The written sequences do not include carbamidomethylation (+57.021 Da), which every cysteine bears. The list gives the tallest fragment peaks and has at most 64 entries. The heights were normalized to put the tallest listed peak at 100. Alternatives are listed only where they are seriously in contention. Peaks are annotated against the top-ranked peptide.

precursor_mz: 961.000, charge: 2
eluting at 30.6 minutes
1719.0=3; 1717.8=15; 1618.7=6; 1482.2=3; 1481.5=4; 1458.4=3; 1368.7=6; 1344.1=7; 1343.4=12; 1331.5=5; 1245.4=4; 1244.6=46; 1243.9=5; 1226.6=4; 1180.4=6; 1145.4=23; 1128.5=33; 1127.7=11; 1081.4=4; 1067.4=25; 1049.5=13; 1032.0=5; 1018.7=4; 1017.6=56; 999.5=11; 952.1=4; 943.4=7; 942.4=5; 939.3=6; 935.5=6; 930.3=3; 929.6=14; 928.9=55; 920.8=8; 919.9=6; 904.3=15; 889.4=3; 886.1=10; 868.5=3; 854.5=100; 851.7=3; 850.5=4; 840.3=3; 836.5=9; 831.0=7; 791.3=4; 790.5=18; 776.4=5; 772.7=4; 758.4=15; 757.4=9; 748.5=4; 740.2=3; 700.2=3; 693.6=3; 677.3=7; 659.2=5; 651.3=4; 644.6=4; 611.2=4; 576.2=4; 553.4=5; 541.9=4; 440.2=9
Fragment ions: 854.5 is y8; 1017.6 is y9; 1244.6 is y11; 1128.5 is y10-NH3; 1067.4 is b9; 1145.4 is y10; 1717.8 is b15; 758.4 is b7-H2O; 904.3 is b8 or y16(2+); 1049.5 is b9-H2O; 1343.4 is y12; 999.5 is y9-H2O; 836.5 is y8-H2O; 757.4 is y7; 440.2 is y4; 677.3 is b6; 831.0 is y15(2+); 1618.7 is b14; 1368.7 is b12; 776.4 is b7; 659.2 is b6-H2O; 553.4 is y5; 1245.4 is y11 iso1; 1226.6 is y11-H2O; 1481.5 is b13; 1018.7 is y9 iso1; 952.1 is precursor-H2O(2+); 748.5 is a7; 740.2 is y7-NH3; 700.2 is y6; 1719.0 is b15 iso1
Best candidate: IFTTDVVQYPGM[Oxidation]IHVGK
Assignment confidence: 99%
PTMs: oxidation on M12; Chemical formula: C88H137N21O25S; Intensity explained: 67%; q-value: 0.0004; Order not shown by the fragments: I1-F2, T3-D5, G16-K17

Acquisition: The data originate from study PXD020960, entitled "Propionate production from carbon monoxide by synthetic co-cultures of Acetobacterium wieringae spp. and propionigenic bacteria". Species in the dataset: Acetobacterium wieringae and Anaerotignum neopropionicum DSM 3847. Conditions of this sample: strain: Acetobacterium wieringae strain JM + Anaerotignum neopropionicum DSM 3847; material: cell pellet; treatment: carbon monoxide with 20 mM acetate; medium: basal medium with 1 mM formate, 0.1 g/L yeast extract, 20 mM acetate, CO/N2/CO2 (50:30:20) headspace; time: day 4; extract: SDS lysate, in-gel trypsin digest; fraction: gel slice 2. The protease here was trypsin. Acquired on LTQ Orbitrap with CID. Fragment masses are of low resolution, good to about 0.5 m/z.